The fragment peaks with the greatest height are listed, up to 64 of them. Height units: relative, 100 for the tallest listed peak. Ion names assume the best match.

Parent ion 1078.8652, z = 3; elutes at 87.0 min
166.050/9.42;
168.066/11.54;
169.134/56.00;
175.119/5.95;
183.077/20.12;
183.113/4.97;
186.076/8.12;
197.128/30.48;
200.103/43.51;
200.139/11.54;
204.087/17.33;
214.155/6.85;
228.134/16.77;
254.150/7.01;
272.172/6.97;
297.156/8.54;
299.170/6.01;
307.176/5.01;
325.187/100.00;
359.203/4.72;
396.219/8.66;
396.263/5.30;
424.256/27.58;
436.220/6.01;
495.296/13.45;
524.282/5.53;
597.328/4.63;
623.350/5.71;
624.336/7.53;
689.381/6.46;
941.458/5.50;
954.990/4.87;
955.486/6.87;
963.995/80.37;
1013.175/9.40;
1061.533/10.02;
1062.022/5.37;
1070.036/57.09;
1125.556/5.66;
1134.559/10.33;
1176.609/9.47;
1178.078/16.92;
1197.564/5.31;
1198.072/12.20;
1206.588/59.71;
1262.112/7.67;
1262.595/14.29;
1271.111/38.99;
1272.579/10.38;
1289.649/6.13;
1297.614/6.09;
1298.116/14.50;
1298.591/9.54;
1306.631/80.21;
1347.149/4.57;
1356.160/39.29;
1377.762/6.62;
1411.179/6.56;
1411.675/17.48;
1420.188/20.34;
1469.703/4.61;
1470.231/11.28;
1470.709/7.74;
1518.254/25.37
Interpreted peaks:
| m/z | ion |
|---|---|
| 175.119 | y1 |
| 272.172 | y2 |
| 359.203 | y3 |
| 597.328 | y11++ |
| 1377.762 | y13 |
| 689.381 | y13++ |
| 963.995 | y17++ |
| 1070.036 | y19++ |
| 1134.559 | y20++ |
| 1206.588 | y22++ |
| 1271.111 | y23++ |
| 1306.631 | y24++ |
| 1356.160 | y25++ |
| 1420.188 | y26++ |
| 1469.703 | y27++ |
| 1518.254 | y28++ |
| 200.103 | b2 |
| 297.156 | b3 |
| 396.219 | b4 |
| 524.282 | b5 |
| 623.350 | b6 |
| 1178.078 | b23++ |
| 1176.609 | y11-NH3 |
| 954.990 | y17-H2O++ |
| 955.486 | y17-NH3++ |
| 1061.533 | y19-NH3++ |
| 1125.556 | y20-H2O++ |
| 1197.564 | y22-H2O++ |
| 1198.072 | y22-NH3++ |
| 1262.112 | y23-H2O++ |
| 1262.595 | y23-NH3++ |
| 1297.614 | y24-H2O++ |
| 1298.116 | y24-NH3++ |
| 1347.149 | y25-H2O++ |
| 1411.179 | y26-H2O++ |
| 1411.675 | y26-NH3++ |
| 183.077 | b2-NH3 |
| 169.134 | internal PV-CO |
| 197.128 | internal PV |
| 200.139 | internal KA |
| 228.134 | internal VQ |
| 299.170 | internal QVA |
| 325.187 | internal QPV |
| 424.256 | internal PVQV |
| 495.296 | internal PVQVA |
| 624.336 | internal PVQVAE |
Candidate: AQPVQVAEGSEPDSFWEALGGKATYRTSPR (prob. 99%)
Modifications: none; Elemental formula: C142H216N40O47; Calculated monoisotopic mass: 3233.5742 Da; Bond coverage: 16 of 29; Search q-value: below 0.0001; Species: Equus caballus; Stretches of unproven order: A1-Q2, G9-S10, P12-D13, S14-E17, A18-L19, G20-A23, T24-T27

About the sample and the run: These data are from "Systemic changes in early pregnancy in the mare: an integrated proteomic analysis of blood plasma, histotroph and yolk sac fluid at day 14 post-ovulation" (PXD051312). Species: Equus caballus. The proteins were cleaved with trypsin. Fragmented by HCD.